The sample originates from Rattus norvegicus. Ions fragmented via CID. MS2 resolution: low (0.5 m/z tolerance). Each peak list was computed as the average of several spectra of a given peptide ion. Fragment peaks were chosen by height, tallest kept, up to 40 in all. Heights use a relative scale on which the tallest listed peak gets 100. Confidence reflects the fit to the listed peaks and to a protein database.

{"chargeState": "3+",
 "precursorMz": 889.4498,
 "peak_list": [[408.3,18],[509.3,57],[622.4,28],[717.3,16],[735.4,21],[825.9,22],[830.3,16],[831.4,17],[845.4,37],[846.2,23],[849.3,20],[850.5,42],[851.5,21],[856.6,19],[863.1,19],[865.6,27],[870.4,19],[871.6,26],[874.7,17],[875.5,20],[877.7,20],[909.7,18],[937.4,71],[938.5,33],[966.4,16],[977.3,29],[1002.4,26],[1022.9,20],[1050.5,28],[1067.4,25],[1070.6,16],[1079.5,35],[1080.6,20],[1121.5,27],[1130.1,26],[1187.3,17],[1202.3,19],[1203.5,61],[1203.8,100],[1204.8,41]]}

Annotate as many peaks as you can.
408.3 [y3+ +NFK], 509.3 [y4+ +T], 622.4 [y5+ +L], 735.4 [y6+ +I], 850.5 [y7+ +D], 937.4 [y8+ +S], 1050.5 [y9+ +L], 1121.5 [y10+ +A], 845.4 [y16++], 909.7 [y17++ +K], 1002.4 [y18++ +W], 1067.4 [y19++ +E], 1203.8 [y22++ +SGE], 849.3 [b7+], 977.3 [b8+ +K], 865.6 [b16++], 966.4 [b18++ +SD], 1022.9 [b19++ +I], 1079.5 [b20++ +L], 1130.1 [b21++ +T], 1187.3 [b22++ +N], 717.3 [y6-H2O+], 831.4 [b7-H2O+], 1070.6 [b20-H2O++], 851.5 [y7+ iso1], 938.5 [y8+ iso1]

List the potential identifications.
FLSGEEWKPGALDDALSDILTNFK (prob. 0.99)

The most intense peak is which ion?
The signal at m/z 1203.8 corresponds to y22++, namely the last 22 residues (SGEEWKPGALDDALSDILTNFK), charge 2+.

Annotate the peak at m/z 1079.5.
m/z 1079.5 is b20++: the first 20 residues (FLSGEEWKPGALDDALSDIL), charge 2+.

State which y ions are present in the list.
y3, y4, y5, y6, y7, y8, y9, y10, y16, y17, y18, y19 and y22.

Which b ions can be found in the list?
b7, b8, b16, b18, b19, b20, b21 and b22.